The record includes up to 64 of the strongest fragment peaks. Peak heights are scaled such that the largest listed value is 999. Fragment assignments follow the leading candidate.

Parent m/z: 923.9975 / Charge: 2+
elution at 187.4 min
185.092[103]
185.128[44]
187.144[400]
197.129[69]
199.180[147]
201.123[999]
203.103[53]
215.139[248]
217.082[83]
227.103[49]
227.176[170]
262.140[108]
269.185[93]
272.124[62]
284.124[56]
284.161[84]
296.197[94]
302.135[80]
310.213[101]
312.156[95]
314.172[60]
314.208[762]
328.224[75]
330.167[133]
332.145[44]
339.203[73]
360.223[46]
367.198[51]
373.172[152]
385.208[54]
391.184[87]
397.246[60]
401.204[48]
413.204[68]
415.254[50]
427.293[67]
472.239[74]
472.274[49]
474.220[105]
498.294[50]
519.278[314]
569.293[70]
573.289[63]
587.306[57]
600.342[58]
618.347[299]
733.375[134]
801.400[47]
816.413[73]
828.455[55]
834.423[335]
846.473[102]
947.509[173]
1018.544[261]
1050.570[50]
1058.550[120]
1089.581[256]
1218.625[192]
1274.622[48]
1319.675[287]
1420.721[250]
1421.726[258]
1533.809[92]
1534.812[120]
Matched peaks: 262.140 (y2+), 391.184 (y3+), 519.278 (y4+), 618.347 (y5+), 733.375 (y6+), 834.423 (y7+), 947.509 (y8+), 1018.544 (y9+), 1089.581 (y10+), 1218.625 (y11+), 1319.675 (y12+), 1420.721 (y13+), 1533.809 (y14+), 201.123 (b2+), 314.208 (b3+), 427.293 (b4+), 373.172 (y3-H2O+), 600.342 (y5-H2O+), 816.413 (y7-H2O+), 296.197 (b3-H2O+), 185.092 (internal-TT-H2O), 185.128 (internal-AI), 187.144 (internal-LT-CO), 197.129 (internal-LT-H2O), 199.180 (internal-IL-CO), 203.103 (internal-TT), 215.139 (internal-LT), 217.082 (internal-TD), 227.176 (internal-IL), 272.124 (internal-EAA), 284.124 (internal-TEA-H2O), 302.135 (internal-TEA), 310.213 (internal-LLT-H2O), 312.156 (internal-ITD-H2O), 328.224 (internal-LLT), 330.167 (internal-ITD), 332.145 (internal-TTE), 385.208 (internal-EAAI), 401.204 (internal-AITD), 472.239 (internal-DVKE), 1421.726 (y13+ isotope), 1534.812 (y14+ isotope)
Shortlist:
* SILLTTEAAITDVKEDK, probability 90%
Modifications: none
Calculated monoisotopic mass: 1845.9935 Da
Error: -7.1 ppm
Explained intensity: 84%
Bonds covered: 14 of 16
Source protein: Chaperonin GroEL (groEL, Q8KF02)
Residues: 513-529
Taxon: Chlorobaculum tepidum
Order not shown by the fragments: S1-I2, D16-K17

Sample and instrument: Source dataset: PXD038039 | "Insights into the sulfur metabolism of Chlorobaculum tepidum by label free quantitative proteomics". The sample was obtained from Chlorobaculum tepidum TLS. The sample: material: whole cell lysate; time: 40 hours post incubation. The peptides result from digestion with trypsin. Frag. method: HCD.